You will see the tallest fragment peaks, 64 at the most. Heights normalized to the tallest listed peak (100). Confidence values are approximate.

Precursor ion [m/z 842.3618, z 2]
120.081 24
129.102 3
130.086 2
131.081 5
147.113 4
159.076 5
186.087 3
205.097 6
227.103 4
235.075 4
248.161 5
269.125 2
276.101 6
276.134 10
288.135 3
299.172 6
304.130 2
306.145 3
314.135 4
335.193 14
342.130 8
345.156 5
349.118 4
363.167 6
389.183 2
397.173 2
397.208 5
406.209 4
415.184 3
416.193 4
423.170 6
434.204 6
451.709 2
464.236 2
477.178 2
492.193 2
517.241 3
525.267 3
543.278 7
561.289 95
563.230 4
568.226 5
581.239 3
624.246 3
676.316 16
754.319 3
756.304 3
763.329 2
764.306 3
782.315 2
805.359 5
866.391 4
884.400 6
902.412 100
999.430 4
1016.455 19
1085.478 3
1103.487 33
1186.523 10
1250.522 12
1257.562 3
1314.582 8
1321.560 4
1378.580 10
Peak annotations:
147.113  y1 +K
248.161  y2 +T
335.193  y3 +S
464.236  y4 +E
561.289  y5 +P
676.316  y6 +D
805.359  y7 +E
902.412  y8 +P
451.709  y8++
1016.455  y9 +N
1103.487  y10 +S
1250.522  y11 +M(+15.99)
1321.560  y12 +A
1378.580  y13 +G
763.329  y14++ +F
159.076  b2 +SA
306.145  b3 +F
363.167  b4 +G
434.204  b5 +A
581.239  b6 +M(+15.99)
782.315  b8 +SN
129.102  y1-H2O
130.086  y1-NH3
543.278  y5-H2O
884.400  y8-H2O
999.430  y9-NH3
1085.478  y10-H2O
1186.523  y11-CH4SO
1257.562  y12-CH4SO
1314.582  y13-CH4SO
754.319  y14-H2O++
288.135  b3-H2O
345.156  b4-H2O
416.193  b5-H2O
517.241  b6-CH4SO
563.230  b6-H2O
764.306  b8-H2O
131.081  a2
406.209  a5
205.097  int(FG)
227.103  int(PE)
235.075  int(M(+15.99)S)
276.101  int(GAM(+15.99))
276.134  int(AFG)
314.135  int(PES)
342.130  int(PED)
349.118  int(M(+15.99)SN)
415.184  int(PEST)
423.170  int(FGAM(+15.99))
568.226  int(PEDPE)
120.081  immonium F
Best match: SAFGAM(+15.99)SNPEDPESTK
Match confidence: firm, 99%
Formula: C69H106N18O29S | Precursor mass error: -0.2 ppm | Intensity explained: 93% | Cleavages seen: 14 of 15 | Observed mass: 1682.709 Da

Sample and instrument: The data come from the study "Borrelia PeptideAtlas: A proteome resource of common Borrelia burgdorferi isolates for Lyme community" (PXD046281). Sample source (organism): Borreliella burgdorferi. Sample conditions: run type: fraction series; strain: B31-5A4; extract: total proteome, high pH reversed-phase fractionation; fraction: fraction 7.